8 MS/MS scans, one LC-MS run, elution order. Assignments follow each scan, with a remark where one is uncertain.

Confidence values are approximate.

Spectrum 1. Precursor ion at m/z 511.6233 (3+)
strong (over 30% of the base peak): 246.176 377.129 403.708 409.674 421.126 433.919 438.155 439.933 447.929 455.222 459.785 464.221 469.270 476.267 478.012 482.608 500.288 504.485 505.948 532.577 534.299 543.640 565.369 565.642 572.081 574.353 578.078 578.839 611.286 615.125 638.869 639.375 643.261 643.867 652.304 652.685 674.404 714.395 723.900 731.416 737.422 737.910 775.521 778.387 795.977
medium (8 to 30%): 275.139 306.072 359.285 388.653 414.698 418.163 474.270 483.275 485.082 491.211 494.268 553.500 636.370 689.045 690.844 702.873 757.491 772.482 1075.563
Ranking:
#1 ANAEKTSGSSIKIVK [0.90]
Modifications: none | Elemental formula: C65H117N19O23 | Protein: ATP synthase F(1) complex subunit epsilon, mitochondrial (Atp5f1e, P56382) | Protein positions: 33-47
Ion assignments:
m/z 459.785: y9^2
m/z 574.353: y11^2
m/z 638.869: y12^2
m/z 674.404: y13^2
m/z 731.416: y14^2
m/z 757.491: y7-17
m/z 414.698: b9-18^2
m/z 505.948: p-17^3
m/z 639.375: y12^2 isotope

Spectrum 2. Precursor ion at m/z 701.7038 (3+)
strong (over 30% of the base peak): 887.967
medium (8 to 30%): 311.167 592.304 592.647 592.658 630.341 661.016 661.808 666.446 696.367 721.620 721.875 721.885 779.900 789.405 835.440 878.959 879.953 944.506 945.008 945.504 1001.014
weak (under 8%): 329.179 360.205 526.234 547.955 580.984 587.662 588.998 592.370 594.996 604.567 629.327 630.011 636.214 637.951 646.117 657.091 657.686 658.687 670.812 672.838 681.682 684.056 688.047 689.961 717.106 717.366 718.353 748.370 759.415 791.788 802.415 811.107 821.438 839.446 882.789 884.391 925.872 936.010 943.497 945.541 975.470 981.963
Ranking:
#1 NTLPTKETIEQEKRSEIS [0.60]
Ion assignments:
m/z 360.205: y6^2
m/z 839.446: y14^2
m/z 887.967: y15^2
m/z 944.506: y16^2
m/z 630.011: y16^3
m/z 329.179: b3
m/z 779.900: y13-18^2
m/z 878.959: y15-18^2
m/z 311.167: b3-18
m/z 945.008: y16^2 isotope
m/z 945.504: y16^2 2nd isotope

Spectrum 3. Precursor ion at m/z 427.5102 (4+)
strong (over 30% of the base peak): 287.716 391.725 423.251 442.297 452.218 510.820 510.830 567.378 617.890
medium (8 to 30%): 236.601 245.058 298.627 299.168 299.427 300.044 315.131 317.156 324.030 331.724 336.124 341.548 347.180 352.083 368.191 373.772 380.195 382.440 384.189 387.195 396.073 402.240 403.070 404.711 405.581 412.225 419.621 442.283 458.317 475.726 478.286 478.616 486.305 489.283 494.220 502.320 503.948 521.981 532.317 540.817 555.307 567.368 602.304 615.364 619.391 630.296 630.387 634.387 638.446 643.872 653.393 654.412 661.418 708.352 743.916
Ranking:
#1 QKESTLHLVLRLRGG [0.90]
Modifications: none | Elemental formula: C74H131N25O21
Ion assignments:
m/z 402.240: y4
m/z 442.297: y8^2
m/z 510.830: y9^2
m/z 567.368: y10^2
m/z 617.890: y11^2
m/z 661.418: y12^2
m/z 653.393: b11^2
m/z 654.412: y6-17
m/z 502.320: y9-17^2
m/z 368.191: b3-18
m/z 423.251: p-17^4

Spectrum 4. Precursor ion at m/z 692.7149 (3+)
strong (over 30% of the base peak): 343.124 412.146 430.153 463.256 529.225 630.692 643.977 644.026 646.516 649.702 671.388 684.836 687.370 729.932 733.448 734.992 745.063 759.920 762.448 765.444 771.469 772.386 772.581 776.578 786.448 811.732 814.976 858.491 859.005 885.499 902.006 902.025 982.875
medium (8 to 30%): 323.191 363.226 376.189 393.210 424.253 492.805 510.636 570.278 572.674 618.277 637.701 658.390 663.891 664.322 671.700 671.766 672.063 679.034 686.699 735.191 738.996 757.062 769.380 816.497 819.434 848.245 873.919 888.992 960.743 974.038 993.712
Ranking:
#1 [Acetyl]-SGSSSVAAM[Oxidation]KKVVQQLRLE [0.99]
Modifications: acetylation on the N-terminus and oxidation on M9 | Elemental formula: C87H154N26O30S | Protein: Guanine nucleotide-binding protein G(I)/G(S)/G(O) subunit gamma-5 (Gng5, Q80SZ7) | Protein positions: 2-20
Ion assignments:
m/z 658.390: y5
m/z 786.448: y6
m/z 885.499: y7
m/z 492.805: y8^2
m/z 729.932: y12^2
m/z 765.444: y13^2
m/z 814.976: y14^2
m/z 858.491: y15^2
m/z 902.006: y16^2
m/z 974.038: y18^2
m/z 618.277: b7
m/z 733.448: y13-64^2
m/z 343.124: b4-18
m/z 430.153: b5-18
m/z 529.225: b6-18
m/z 686.699: p-18^3

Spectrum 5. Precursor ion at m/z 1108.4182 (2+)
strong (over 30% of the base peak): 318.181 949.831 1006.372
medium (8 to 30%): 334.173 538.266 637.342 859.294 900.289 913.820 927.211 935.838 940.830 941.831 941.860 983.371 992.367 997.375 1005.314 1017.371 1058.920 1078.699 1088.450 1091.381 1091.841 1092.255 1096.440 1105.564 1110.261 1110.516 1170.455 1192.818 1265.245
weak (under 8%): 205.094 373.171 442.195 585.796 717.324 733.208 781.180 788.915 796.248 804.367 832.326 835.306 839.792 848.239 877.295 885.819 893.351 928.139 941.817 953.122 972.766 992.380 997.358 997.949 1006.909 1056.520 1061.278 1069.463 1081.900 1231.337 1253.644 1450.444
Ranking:
#1 EDDEDEDDDKEDEVGYIW [0.90]
Modifications: none | Elemental formula: C92H126N20O44 | Protein: Testican-1 (Spock1, Q62288) | Protein positions: 425-442
Ion assignments:
m/z 205.094: y1
m/z 318.181: y2
m/z 538.266: y4
m/z 637.342: y5
m/z 733.208: b6
m/z 848.239: b7
m/z 1450.444: b12
m/z 839.792: b14^2
m/z 949.831: b16^2
m/z 1006.372: b17^2
m/z 859.294: b15-18^2
m/z 940.830: b16-18^2
m/z 997.375: b17-18^2
m/z 334.173: internal-GYI
m/z 373.171: internal-DKE

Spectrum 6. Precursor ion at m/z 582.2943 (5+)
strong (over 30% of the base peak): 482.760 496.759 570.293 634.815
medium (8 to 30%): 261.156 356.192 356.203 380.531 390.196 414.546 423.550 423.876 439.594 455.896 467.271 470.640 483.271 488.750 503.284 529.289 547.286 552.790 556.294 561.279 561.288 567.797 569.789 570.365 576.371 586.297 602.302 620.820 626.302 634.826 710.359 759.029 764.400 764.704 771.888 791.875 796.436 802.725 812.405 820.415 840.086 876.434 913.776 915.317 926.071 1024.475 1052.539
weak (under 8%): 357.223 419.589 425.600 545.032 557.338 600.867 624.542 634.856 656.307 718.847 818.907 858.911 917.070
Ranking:
#1 [Gln->pyro-Glu]-QRAKVAMSHFEPSEYIRYDLLEKN [0.90]
Modifications: cyclisation to pyroglutamate on the N-terminus | Elemental formula: C130H199N35O39S | Protein: Aconitate hydratase, mitochondrial (Aco2, Q99KI0) | Protein positions: 28-51
Ion assignments:
m/z 261.156: y2
m/z 390.196: y3
m/z 503.284: y4
m/z 771.888: y12^2
m/z 820.415: y13^2
m/z 547.286: y13^3
m/z 467.271: b4
m/z 496.759: b9^2
m/z 570.293: b10^2
m/z 380.531: b10^3
m/z 634.815: b11^2
m/z 423.550: b11^3
m/z 455.896: b12^3
m/z 764.704: b19^3
m/z 840.086: b21^3
m/z 876.434: y7-18
m/z 561.288: b10-18^2
m/z 626.302: b11-17^2

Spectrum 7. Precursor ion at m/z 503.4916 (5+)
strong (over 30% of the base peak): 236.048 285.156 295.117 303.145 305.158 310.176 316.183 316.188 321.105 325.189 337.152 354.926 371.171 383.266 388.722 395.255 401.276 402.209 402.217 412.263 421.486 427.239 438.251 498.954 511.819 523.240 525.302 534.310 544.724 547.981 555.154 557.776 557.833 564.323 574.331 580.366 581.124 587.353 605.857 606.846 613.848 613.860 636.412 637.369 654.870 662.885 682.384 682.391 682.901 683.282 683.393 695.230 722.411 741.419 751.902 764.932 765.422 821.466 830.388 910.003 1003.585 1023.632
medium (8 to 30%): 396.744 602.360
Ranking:
#1 LTTILSATALGFLAHKRGLFVHF [0.90]
Modifications: none | Elemental formula: C120H189N31O28 | Protein: Amine oxidase [flavin-containing] B (Maob, Q8BW75) | Protein positions: 498-520
Ion assignments:
m/z 303.145: y2
m/z 402.217: y3
m/z 438.251: y7^2
m/z 1003.585: y8
m/z 662.885: y11^2
m/z 764.932: y13^2
m/z 821.466: y14^2
m/z 547.981: y14^3
m/z 316.188: b3

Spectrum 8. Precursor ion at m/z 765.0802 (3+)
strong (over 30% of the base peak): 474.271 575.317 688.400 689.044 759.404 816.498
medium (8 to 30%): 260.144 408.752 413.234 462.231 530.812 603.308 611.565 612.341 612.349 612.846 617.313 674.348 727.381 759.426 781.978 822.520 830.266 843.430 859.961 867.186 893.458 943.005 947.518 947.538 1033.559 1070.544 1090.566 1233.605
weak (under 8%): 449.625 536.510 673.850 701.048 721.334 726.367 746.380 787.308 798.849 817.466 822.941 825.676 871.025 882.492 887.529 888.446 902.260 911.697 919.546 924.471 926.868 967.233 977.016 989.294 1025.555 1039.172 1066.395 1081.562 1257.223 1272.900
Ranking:
#1 LDLAGRDLTDYLMKILTERG [0.90]
Modifications: none | Elemental formula: C100H169N27O32S
Ion assignments:
m/z 462.231: y4
m/z 575.317: y5
m/z 688.400: y6
m/z 816.498: y7
m/z 408.752: y7^2
m/z 947.538: y8
m/z 474.271: y8^2
m/z 530.812: y9^2
m/z 612.341: y10^2
m/z 689.044: y18^3
m/z 1090.566: y19^2
m/z 727.381: y19^3
m/z 413.234: b4
m/z 1070.544: b10
m/z 1233.605: b11
m/z 617.313: b11^2
m/z 673.850: b12^2
m/z 859.961: b15^2
m/z 1081.562: y19-18^2
m/z 759.404: p-17^3
m/z 260.144: internal-MK
m/z 674.348: b12^2 isotope

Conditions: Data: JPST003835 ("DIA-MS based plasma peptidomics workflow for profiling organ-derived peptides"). Taxon: Mus musculus. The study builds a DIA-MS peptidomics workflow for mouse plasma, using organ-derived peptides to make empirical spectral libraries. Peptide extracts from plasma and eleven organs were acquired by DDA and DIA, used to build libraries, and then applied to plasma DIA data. Sample details: material: hippocampus; extract: endogenous peptide extract. No protease digestion was performed before the peptides were measured. The instrument used was timsTOF HT.